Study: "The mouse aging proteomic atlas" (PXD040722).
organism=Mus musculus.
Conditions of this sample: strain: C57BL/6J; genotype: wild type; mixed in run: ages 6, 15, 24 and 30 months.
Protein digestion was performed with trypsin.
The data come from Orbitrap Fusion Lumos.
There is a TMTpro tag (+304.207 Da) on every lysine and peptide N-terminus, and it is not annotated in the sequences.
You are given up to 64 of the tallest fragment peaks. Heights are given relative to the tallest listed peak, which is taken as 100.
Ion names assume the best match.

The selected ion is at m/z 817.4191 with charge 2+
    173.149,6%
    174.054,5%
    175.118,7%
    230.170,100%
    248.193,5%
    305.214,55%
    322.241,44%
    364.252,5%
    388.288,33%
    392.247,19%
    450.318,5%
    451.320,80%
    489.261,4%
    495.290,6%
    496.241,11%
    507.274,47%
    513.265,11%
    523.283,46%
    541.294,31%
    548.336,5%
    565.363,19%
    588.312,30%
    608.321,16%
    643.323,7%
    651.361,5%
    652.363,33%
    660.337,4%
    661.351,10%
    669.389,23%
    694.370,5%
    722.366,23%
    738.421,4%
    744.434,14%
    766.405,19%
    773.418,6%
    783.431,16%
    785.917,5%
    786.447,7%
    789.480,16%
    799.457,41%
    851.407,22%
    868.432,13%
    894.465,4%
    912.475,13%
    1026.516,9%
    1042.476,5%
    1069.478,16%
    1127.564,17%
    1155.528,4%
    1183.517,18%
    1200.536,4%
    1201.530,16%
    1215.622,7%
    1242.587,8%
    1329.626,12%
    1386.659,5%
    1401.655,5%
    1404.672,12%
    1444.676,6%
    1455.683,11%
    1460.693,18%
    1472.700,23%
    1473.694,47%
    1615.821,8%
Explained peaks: 451.320 y1 +K, 565.363 y2 +N, 783.431 y3 +W(+31.99), 912.475 y4 +E, 1026.516 y5 +N, 1127.564 y6 +T, 1242.587 y7 +D, 392.247 b1 +S, 507.274 b2 +D, 608.321 b3 +T, 722.366 b4 +N, 851.407 b5 +E, 1069.478 b6 +W(+31.99), 1183.517 b7 +N, 548.336 y2-NH3, 766.405 y3-NH3, 894.465 y4-H2O, 489.261 b2-H2O, 364.252 a1, 694.370 a4, 1155.528 a7, 305.214 cleaved tag
Match: SDTNEW(+31.99)NK
How sure: very likely, 90%
Chemical formula: C57[13C]14H110N14[15N]4O25; Precursor error: -0.3 ppm; Explained intensity: 37%; Bonds covered: 7 of 7; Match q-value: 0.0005